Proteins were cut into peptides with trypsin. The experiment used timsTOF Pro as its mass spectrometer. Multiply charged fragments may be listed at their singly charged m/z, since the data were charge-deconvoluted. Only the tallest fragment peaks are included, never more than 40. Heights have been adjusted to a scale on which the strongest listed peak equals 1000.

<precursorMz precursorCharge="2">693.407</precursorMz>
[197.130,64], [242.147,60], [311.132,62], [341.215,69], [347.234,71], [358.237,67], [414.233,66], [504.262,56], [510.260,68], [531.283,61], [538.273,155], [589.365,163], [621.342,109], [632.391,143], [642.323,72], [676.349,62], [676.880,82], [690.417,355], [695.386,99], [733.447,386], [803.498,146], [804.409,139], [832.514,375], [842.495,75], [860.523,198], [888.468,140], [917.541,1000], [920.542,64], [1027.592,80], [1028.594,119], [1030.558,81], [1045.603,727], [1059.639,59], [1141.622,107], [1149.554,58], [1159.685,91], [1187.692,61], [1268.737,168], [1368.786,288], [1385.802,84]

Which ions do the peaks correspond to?
b(3)+: 341.22
y(5)+: 589.37
y(6)+: 690.42
y(7)+: 803.50
y(8)-H2O+: 842.50
y(8)+: 860.52
y(9)+: 917.54
y(10)-H2O+: 1027.59
y(10)+: 1045.60
y(12)-H2O+: 1268.74
parent+: 1385.80

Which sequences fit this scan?
VQLQGGITSITLR
Confidence in the match: 99%